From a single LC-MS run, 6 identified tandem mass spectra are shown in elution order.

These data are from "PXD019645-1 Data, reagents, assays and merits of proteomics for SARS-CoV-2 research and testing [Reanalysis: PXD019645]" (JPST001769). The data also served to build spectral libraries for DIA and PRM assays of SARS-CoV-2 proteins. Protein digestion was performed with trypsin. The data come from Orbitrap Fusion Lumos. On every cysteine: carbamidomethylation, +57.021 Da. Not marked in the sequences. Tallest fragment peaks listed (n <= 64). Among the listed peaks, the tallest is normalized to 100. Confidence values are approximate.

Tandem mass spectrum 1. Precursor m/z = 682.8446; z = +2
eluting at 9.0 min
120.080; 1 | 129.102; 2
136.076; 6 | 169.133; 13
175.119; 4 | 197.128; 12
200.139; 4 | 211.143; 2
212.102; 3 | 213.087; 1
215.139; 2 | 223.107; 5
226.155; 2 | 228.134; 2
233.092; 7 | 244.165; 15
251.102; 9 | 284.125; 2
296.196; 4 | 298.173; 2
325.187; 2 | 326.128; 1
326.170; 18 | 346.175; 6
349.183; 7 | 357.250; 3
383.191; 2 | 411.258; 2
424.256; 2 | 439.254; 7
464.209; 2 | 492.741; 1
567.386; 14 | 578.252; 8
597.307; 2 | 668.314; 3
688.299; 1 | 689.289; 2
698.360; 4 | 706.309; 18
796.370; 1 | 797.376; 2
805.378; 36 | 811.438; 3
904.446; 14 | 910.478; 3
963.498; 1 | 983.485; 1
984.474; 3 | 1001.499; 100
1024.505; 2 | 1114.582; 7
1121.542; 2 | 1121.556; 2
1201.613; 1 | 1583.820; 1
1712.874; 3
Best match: YSLPVVQNDSSR
Estimated confidence: 99%
Could also be: none close
Elemental formula: C58H93N17O21
Calculated monoisotopic mass: 1363.6732 Da
Precursor error: +1.1 ppm
Marked peaks: y9+ at 1001.499 | y7+ at 805.378 | y6+ at 706.309 | y8+ at 904.446 | int PV-CO at 169.133 | int PV at 197.128 | b2+ at 251.102 | y5+ at 578.252 | b2-H2O+ at 233.092 | y3+ at 349.183 | y10+ at 1114.582 | imm Y at 136.076 | b3-H2O+ at 346.175 | a2+ at 223.107 | int PVV at 296.196 | int VQ-CO at 200.139 | y1+ at 175.119 | y9-NH3+ at 984.474 | int LP at 211.143 | y6-NH3+ at 689.289 | int PVVQ at 424.256 | int VQ at 228.134 | y4+ at 464.209 | int SLP at 298.173 | y11+ at 1201.613 | y9-NH3++ at 492.741 | y6-H2O+ at 688.299 | y9-H2O+ at 983.485

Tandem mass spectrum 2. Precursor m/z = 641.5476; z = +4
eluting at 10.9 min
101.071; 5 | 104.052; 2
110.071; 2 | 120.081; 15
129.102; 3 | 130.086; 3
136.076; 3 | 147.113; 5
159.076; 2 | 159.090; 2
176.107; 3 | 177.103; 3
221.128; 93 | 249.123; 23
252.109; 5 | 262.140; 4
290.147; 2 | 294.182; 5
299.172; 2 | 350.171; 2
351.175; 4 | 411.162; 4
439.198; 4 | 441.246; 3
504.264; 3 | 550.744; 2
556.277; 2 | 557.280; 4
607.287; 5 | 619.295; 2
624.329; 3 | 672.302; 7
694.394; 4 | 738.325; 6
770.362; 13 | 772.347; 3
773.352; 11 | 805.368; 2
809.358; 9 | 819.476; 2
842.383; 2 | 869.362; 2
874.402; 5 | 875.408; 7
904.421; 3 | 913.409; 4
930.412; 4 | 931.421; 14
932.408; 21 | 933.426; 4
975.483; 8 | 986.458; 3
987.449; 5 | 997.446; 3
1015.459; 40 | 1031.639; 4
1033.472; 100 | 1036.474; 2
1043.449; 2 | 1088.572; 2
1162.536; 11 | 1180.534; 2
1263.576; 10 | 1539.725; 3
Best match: TDGHPVMAAGSPCGHIGLWDLEDK
Estimated confidence: 90%
Could also be: none close
Elemental formula: C110H167N31O36S2
Calculated monoisotopic mass: 2562.1631 Da
Precursor error: -0.7 ppm
Marked peaks: y13++ at 770.362 | b8+ at 809.358 | y8+ at 975.483 | b7+ at 738.325 | y1+ at 147.113 | b6+ at 607.287 | y2+ at 262.140 | b4+ at 411.162 | y13+ at 1539.725 | y1-H2O+ at 129.102 | y17-H2O++ at 904.421 | y4+ at 504.264 | y1-NH3+ at 130.086 | y9+ at 1088.572 | imm H at 110.071 | imm M at 104.052 | y15++ at 842.383 | imm W at 159.090 | y6+ at 805.368 | y5+ at 619.295

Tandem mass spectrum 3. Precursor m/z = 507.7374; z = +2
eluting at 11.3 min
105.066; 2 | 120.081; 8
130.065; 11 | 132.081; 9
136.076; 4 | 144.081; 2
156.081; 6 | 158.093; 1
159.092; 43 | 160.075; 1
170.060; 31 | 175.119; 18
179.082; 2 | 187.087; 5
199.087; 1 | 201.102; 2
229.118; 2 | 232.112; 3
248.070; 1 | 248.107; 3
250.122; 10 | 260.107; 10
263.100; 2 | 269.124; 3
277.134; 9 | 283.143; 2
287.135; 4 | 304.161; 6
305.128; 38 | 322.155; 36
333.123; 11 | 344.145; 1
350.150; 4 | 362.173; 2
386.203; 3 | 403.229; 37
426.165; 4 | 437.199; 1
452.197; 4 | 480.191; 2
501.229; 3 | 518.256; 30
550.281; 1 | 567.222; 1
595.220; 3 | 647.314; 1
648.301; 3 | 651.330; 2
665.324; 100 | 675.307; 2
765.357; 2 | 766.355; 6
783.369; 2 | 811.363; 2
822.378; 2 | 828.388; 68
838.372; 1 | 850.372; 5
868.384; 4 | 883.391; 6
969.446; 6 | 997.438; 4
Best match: WYFDVER
Estimated confidence: 99%
Could also be: none close
Elemental formula: C49H63N11O13
Calculated monoisotopic mass: 1013.4607 Da
Precursor error: -0.4 ppm
Marked peaks: y5+ at 665.324 | y6+ at 828.388 | imm W at 159.092 | y3+ at 403.229 | a2+ at 322.155 | y4+ at 518.256 | y1+ at 175.119 | imm F at 120.081 | y2+ at 304.161 | imm Y at 136.076 | y2-NH3+ at 287.135 | int YFD at 426.165 | b2+ at 350.150 | y5-NH3+ at 648.301 | y3-NH3+ at 386.203 | y4-NH3+ at 501.229 | int FD at 263.100 | y6-NH3+ at 811.363 | int FDV at 362.173 | int VE at 229.118 | y1-NH3+ at 158.093 | y5-H2O+ at 647.314 | int DVE at 344.145

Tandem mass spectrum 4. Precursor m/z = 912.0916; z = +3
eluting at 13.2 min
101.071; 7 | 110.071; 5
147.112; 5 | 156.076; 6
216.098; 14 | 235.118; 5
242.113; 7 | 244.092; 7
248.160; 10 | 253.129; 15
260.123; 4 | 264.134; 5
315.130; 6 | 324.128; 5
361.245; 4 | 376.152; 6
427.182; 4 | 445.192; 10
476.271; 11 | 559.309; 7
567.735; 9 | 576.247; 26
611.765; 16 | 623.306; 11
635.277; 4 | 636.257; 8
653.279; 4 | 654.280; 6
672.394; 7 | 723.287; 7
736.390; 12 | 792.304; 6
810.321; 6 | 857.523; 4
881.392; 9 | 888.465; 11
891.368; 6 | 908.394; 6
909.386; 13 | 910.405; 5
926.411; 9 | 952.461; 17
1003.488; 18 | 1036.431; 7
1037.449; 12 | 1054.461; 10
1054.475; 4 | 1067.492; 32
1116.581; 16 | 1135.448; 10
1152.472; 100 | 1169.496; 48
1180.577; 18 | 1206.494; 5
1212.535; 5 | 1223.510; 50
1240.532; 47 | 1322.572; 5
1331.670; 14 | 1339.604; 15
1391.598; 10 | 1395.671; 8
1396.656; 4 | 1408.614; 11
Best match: QYSHHSSVQDAVSQLDSELM(+15.99)DITK
Estimated confidence: 99%
Could also be: none close
Elemental formula: C114H180N32O44S
Calculated monoisotopic mass: 2733.2552 Da
Precursor error: -0.8 ppm
Marked peaks: b10-NH3+ at 1152.472 | b11-NH3+ at 1223.510 | b10+ at 1169.496 | b11+ at 1240.532 | y9+ at 1067.492 | b10-H2O++ at 576.247 | y9-CH4SO+ at 1003.488 | y10+ at 1180.577 | y8+ at 952.461 | y10-CH4SO+ at 1116.581 | b11-H2O++ at 611.765 | b12+ at 1339.604 | y12-CH4SO+ at 1331.670 | int SQ at 216.098 | b8-NH3+ at 909.386 | b9-NH3+ at 1037.449 | y6+ at 736.390 | y8-CH4SO+ at 888.465 | y4+ at 476.271 | b13-H2O+ at 1408.614 | y5+ at 623.306 | int LDSE at 445.192 | y2+ at 248.160 | b8+ at 926.411 | b5-NH3+ at 636.257 | y12+ at 1395.671 | a1+ at 101.071 | int QD at 244.092 | y6-CH4SO+ at 672.394 | y5-CH4SO+ at 559.309 | b6-NH3+ at 723.287 | int LM(+15.99)D at 376.152 | b7-NH3+ at 810.321 | int QDA at 315.130 | b8-H2O+ at 908.394 | a2+ at 264.134 | imm H at 110.071 | b12-NH3+ at 1322.572 | a11+ at 1212.535 | y1+ at 147.112 | b5+ at 653.279 | b9+ at 1054.475 | y3+ at 361.245

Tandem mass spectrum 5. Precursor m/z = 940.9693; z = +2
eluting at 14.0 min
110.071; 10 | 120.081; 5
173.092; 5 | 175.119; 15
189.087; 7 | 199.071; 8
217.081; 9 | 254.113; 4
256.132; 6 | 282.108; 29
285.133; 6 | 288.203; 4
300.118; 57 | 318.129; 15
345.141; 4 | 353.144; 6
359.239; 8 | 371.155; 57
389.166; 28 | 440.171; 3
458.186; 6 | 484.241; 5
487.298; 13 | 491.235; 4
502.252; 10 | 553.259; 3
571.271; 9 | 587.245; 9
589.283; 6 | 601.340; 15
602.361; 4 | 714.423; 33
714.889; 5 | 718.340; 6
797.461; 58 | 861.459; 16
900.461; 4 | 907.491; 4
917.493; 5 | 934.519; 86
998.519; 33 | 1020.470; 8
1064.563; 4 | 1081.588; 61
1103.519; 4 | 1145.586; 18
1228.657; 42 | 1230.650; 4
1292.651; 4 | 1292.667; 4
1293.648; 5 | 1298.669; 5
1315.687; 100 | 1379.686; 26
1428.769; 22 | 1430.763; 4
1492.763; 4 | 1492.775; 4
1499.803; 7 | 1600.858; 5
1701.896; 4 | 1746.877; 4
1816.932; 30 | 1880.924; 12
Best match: DTTALSFFHM(+15.99)LNGAALR
Estimated confidence: 99%
Could also be: none close
Elemental formula: C83H129N23O25S
Calculated monoisotopic mass: 1879.9251 Da
Precursor error: -0.5 ppm
Marked peaks: y12-CH4SO+ at 1315.687 | y9-CH4SO+ at 934.519 | y10-CH4SO+ at 1081.588 | y8-CH4SO+ at 797.461 | b3-H2O+ at 300.118 | b4-H2O+ at 371.155 | y11-CH4SO+ at 1228.657 | y9+ at 998.519 | y7+ at 714.423 | b4+ at 389.166 | y12+ at 1379.686 | y13-CH4SO+ at 1428.769 | y10+ at 1145.586 | y8+ at 861.459 | y1+ at 175.119 | y6+ at 601.340 | b3+ at 318.129 | y5+ at 487.298 | prec+ at 1880.924 | imm H at 110.071 | b5+ at 502.252 | b6-H2O+ at 571.271 | b2+ at 217.081 | y3+ at 359.239 | b2-H2O+ at 199.071 | b9+ at 1020.470 | y14-CH4SO+ at 1499.803 | a2+ at 189.087 | b6+ at 589.283 | int FH at 285.133 | b7-H2O+ at 718.340 | y11+ iso1 at 1293.648 | int TA at 173.092 | y15-CH4SO+ at 1600.858 | imm F at 120.081 | b5-H2O+ at 484.241 | y13+ at 1492.775 | y16-CH4SO+ at 1701.896 | b10-CH4SO+ at 1103.519 | y2+ at 288.203 | y11+ at 1292.651

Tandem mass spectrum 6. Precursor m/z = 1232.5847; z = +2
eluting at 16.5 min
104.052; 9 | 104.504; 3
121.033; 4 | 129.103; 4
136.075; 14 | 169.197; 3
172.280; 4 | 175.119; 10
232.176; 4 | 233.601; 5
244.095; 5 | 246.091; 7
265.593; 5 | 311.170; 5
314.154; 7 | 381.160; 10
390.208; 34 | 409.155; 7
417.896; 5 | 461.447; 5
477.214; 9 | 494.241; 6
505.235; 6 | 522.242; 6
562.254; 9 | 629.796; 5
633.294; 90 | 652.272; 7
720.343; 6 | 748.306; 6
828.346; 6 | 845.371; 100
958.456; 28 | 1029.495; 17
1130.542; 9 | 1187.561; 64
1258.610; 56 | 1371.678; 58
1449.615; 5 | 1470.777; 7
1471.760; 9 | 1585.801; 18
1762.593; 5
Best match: GGMYLEDLDVLAGTALPDAGDQSR
Estimated confidence: 99%
Could also be: none close
Elemental formula: C104H166N28O39S
Calculated monoisotopic mass: 2463.1588 Da
Precursor error: -1.6 ppm
Marked peaks: y8+ at 845.371 | y6+ at 633.294 | y12+ at 1187.561 | y14+ at 1371.678 | y13+ at 1258.610 | y3+ at 390.208 | y9+ at 958.456 | y16+ at 1585.801 | y10+ at 1029.495 | imm Y at 136.075 | y1+ at 175.119 | a4+ at 381.160 | y11+ at 1130.542 | y5+ at 562.254 | imm M at 104.052 | b4+ at 409.155 | b3+ at 246.091 | y15+ at 1470.777 | b5+ at 522.242 | b7-H2O+ at 748.306 | y4+ at 505.235 | a5+ at 494.241 | y8-NH3+ at 828.346 | y13++ at 629.796 | int DQ at 244.095